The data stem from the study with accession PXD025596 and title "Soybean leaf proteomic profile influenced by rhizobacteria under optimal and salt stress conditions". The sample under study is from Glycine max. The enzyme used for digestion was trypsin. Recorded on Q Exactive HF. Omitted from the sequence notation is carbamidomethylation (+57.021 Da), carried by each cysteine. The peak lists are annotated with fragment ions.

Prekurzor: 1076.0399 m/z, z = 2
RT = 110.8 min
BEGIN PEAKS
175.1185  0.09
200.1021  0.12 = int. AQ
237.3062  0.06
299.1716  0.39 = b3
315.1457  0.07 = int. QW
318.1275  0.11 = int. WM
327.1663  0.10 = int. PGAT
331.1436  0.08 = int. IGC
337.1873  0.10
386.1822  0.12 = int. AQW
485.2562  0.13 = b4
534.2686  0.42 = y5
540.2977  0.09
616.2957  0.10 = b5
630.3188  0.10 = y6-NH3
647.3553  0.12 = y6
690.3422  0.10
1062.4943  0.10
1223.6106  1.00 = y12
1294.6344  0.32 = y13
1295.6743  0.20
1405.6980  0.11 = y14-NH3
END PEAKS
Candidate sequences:
1. VAQWMLQAPGATSYIGCIGK: 0.90
Modified residues: only the fixed ones | Molecular formula: C96H151N25O27S2 | Monoisotopic mass: 2150.0653 Da | Error: -0.0 ppm | Intensity explained: 82% | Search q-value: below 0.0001